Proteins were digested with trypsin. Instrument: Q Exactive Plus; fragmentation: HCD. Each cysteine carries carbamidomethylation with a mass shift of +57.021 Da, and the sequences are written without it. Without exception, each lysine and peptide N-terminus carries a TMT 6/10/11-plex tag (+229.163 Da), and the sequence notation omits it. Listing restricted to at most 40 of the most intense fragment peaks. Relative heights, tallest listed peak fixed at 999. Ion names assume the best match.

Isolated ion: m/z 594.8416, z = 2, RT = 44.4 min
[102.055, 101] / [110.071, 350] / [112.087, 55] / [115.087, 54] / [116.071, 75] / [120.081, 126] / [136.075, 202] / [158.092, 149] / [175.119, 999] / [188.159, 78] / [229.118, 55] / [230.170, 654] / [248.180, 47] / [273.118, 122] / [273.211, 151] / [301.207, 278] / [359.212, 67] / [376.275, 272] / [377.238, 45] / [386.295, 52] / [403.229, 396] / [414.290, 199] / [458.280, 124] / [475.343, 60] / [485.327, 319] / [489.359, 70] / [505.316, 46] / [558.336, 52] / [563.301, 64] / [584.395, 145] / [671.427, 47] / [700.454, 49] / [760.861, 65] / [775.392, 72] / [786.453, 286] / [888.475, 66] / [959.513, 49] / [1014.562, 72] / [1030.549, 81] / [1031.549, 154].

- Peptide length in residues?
  9 residues.

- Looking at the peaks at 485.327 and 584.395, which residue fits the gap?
  The step is 99.068; valine (V) has residue mass 99.068 and matches it.

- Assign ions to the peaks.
  175.12 y_1
403.23 y_3
775.39 y_7
888.48 y_8
301.21 b_1
414.29 b_2
485.33 b_3
584.40 b_4
671.43 b_5
786.45 b_6
1014.56 b_8
158.09 y_1-NH3
273.12 y_2-NH3
273.21 a_1
386.30 a_2
229.12 internal DL
112.09 R-NH3 immonium
230.17 tag ion

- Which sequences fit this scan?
  1) ALAVSDLN(deam)R, 99%

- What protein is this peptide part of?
  Pyruvate carboxylase, mitochondrial (Pc, Q05920), residues 1062 to 1070 (other genes whose proteins hold it: 1).

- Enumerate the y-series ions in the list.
  y1, y3, y7 and y8.